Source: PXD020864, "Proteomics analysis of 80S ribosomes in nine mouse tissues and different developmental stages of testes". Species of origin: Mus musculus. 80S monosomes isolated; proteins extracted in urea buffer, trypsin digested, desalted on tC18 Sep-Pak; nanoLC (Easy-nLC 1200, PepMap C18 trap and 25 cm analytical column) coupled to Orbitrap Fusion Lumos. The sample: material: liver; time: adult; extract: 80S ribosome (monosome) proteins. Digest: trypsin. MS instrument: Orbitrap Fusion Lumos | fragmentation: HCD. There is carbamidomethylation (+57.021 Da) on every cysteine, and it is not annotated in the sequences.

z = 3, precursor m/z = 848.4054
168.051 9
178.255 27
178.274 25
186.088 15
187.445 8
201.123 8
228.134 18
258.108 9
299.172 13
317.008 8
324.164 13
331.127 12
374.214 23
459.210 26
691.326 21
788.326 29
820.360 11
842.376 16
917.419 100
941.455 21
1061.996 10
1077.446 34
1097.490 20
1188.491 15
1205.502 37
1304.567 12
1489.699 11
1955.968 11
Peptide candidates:
* VQQEIDEVIGQVQCPEMADQAR, probability 90%
PTMs: only the fixed ones
Mass error: +6.0 ppm
Explained intensity: 66%
Bonds covered: 10 of 21
Source protein: Cytochrome P450 (Cyp2d22, Q9JKY7)
Location: 334-355
Protein's organism: Mus musculus
Measured neutral mass: 2542.194 Da
Order not shown by the fragments: V1-Q2, Q3-E7, I9-Q11, M17-D19, Q20-R22
Labelled peaks:
| m/z | ion |
|---|---|
| 186.088 | internal GQ |
| 228.134 | b2 |
| 258.108 | internal QE |
| 299.172 | internal IGQ |
| 374.214 | y3 |
| 459.210 | y8++ |
| 691.326 | y6 |
| 820.360 | y7 |
| 842.376 | b7 |
| 917.419 | y8 |
| 941.455 | b8 |
| 1077.446 | y9 |
| 1188.491 | y10-NH3 |
| 1205.502 | y10 |
| 1304.567 | y11 |